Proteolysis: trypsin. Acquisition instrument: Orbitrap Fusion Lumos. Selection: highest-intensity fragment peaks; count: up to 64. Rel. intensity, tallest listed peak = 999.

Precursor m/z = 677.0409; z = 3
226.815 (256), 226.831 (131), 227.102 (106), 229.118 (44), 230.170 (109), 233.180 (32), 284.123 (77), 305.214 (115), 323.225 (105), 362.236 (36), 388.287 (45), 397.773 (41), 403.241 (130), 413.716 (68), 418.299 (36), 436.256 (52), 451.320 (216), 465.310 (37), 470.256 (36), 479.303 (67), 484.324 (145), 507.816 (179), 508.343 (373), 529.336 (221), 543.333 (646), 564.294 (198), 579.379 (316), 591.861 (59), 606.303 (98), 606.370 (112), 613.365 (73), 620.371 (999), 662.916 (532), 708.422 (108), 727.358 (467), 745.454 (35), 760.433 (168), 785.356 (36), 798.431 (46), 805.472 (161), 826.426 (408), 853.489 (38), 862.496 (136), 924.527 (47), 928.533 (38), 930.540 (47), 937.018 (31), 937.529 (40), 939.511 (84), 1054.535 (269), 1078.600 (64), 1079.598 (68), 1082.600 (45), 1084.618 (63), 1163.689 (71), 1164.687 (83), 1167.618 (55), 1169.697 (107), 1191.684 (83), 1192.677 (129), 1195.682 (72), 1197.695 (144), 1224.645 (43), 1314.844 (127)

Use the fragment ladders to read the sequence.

From precursor m/z 677.0409 and charge 3+, the neutral mass comes to 2028.101 Da.

y series, reading in from the C-terminus, initial value water plus a proton (19.018):
y1 451.320: +432.302 = K(+304.21)
y2 508.343: +57.023 = G
y3 579.379: +71.036 = A
y4 708.422: +129.043 = E
y5 805.472: +97.050 = P
y6 862.496: +57.024 = G
Delta mass, final y ion to intact peptide (MH+): 1166.61 = a stretch that the mass alone does not identify

We read the b series from the N-terminus, starting from a proton (1.007):
b1 362.236: +361.229 = G with the terminal +304.21
b3 564.294: +202.058 = possibly A + M, or C + V, or D + S
b4 727.358: +163.064 = Y
b5 826.426: +99.068 = V
b6 939.511: +113.085 = L/I
b7 1054.535: +115.024 = D
b8 1167.618: +113.083 = L/I
b9 1224.645: +57.027 = G

Putting the steps together: (tmtpro)-G[gap 202.058]YVLDLGPEAGK(tmtpro). This is not a full sequence. Read L as L or I.

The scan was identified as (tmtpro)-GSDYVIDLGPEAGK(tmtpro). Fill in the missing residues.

The gap of 202.058 is SD, calculated 202.059.
Peptide mass: 2028.102 Da (calculated).

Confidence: confident, 99%
Identified fragments: 284.123 internal-GPE, 305.214 tag ion, 362.236 b1, 403.241 y5(2+), 451.320 y1, 508.343 y2, 564.294 b3, 579.379 y3, 708.422 y4, 727.358 b4, 798.431 a5, 805.472 y5, 826.426 b5, 862.496 y6, 939.511 b6, 1054.535 b7, 1167.618 b8, 1224.645 b9